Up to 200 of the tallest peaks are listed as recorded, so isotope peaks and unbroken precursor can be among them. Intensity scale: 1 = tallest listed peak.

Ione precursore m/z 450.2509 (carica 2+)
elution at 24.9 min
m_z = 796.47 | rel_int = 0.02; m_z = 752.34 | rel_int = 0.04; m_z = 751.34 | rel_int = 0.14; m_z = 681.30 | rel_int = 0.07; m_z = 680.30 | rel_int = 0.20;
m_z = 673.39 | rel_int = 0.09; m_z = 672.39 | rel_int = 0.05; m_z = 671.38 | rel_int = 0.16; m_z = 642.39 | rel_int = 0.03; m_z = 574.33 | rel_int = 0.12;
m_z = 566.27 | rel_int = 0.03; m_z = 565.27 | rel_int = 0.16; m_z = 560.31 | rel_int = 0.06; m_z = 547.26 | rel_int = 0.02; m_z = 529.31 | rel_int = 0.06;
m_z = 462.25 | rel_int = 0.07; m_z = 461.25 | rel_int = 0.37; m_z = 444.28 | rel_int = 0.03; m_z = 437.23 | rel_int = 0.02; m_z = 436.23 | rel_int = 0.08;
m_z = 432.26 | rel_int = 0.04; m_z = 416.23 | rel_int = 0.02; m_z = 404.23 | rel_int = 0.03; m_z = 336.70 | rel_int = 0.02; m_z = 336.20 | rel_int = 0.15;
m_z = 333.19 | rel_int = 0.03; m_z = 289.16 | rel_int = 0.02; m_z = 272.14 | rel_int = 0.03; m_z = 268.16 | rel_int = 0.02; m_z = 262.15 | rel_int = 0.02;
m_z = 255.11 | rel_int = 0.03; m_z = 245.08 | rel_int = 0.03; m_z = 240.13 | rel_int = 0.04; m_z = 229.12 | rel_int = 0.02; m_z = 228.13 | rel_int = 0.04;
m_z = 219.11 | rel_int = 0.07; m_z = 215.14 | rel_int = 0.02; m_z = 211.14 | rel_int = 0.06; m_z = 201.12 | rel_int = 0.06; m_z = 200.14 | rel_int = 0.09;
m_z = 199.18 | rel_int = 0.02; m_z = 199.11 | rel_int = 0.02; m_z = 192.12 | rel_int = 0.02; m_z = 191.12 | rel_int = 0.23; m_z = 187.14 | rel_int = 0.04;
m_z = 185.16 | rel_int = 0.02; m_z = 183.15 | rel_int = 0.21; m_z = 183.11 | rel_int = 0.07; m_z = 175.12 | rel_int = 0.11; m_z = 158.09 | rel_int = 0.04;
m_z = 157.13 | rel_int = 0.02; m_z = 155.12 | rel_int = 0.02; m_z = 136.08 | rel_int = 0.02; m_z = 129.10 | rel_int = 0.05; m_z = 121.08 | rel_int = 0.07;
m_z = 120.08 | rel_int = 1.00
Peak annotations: y1 +R at 175.12, y2 +S at 262.15, y3 +A at 333.19, y4 +A at 404.23, y5 +G at 461.25, y6 +L at 574.33, y7 +P at 671.38, y7++ at 336.20, b2 +ID at 229.12, y1-NH3 at 158.09, a2 at 201.12, int(PLG) at 268.16, y7++ M+1 at 336.70, y5 M+1 at 462.25, y7 M+1 at 672.39
Putative peptide: IDPLGAASR
ID confidence: 99%
PTMs: none | Molecular formula: C38H66N12O13 | Precursor error: +0.0 ppm | Backbone bonds with an ion: 7 of 8

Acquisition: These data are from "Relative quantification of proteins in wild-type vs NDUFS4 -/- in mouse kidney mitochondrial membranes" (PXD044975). The biological source of the sample is Mus musculus. Kidney mitochondrial membranes (20 µg) digested with trypsin in 0.5% deoxycholate for 48 h; deoxycholate removed by ethyl acetate extraction; nano C18 reverse-phase LC, 84 min gradient; Q Exactive Plus, HCD top-10 DDA, label-free. The sample: material: kidney mitochondrial membranes; genotype: wild type; health: healthy; time: age 4-5 weeks. Proteolytic enzyme: trypsin. Fragmentation mode: HCD.